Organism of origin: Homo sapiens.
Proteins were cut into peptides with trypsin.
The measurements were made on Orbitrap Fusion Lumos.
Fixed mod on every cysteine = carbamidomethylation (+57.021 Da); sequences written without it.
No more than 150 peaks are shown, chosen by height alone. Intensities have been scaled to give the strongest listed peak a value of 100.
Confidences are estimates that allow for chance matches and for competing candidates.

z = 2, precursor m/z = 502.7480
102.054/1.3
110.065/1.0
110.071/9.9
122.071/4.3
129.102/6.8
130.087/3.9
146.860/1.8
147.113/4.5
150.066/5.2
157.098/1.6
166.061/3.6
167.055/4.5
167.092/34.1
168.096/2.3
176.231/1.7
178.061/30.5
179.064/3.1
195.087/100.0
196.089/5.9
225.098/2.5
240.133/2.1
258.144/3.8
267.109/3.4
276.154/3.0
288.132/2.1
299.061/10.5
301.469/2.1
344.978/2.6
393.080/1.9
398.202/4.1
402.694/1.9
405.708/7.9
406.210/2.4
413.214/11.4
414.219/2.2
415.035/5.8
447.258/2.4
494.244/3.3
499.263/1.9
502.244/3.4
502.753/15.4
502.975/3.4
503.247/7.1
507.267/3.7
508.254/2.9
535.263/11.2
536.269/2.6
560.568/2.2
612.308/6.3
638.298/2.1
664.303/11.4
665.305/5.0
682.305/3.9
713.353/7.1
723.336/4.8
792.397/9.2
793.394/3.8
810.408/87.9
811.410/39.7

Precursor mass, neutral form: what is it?
In daltons, 1003.481, from (m/z − 1.00728) × 2.

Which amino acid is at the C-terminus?
Lysine [K].

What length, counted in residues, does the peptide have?
Length: 9 residues.

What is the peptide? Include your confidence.
GHPTAQHEK (prob. 99%)

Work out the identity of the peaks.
{"102.054": "imm. E", "110.071": "imm. H", "129.102": "y1-H2O+", "130.087": "y1-NH3+", "147.113": "y1+", "167.092": "a2+", "168.096": "a2+ isotope", "195.087": "b2+", "196.089": "b2+ isotope", "258.144": "y2-H2O+", "267.109": "int. HE", "276.154": "y2+", "288.132": "b6-NH3++", "398.202": "int. PTAQ", "405.708": "y7++", "406.210": "y7++ isotope", "413.214": "y3+", "414.219": "y3+ isotope", "535.263": "int. PTAQH", "536.269": "int. PTAQH isotope", "612.308": "y5+", "664.303": "int. PTAQHE", "665.305": "int. PTAQHE isotope", "713.353": "y6+", "792.397": "y7-H2O+", "793.394": "y7-H2O+ isotope", "810.408": "y7+", "811.410": "y7+ isotope"}

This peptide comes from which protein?
Very long-chain specific acyl-CoA dehydrogenase, mitochondrial (ACADVL, P49748), residues 592 to 600.

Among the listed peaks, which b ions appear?
b2.

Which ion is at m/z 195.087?
m/z 195.087 corresponds to b2+, i.e. the first 2 residues (GH), charge 1+.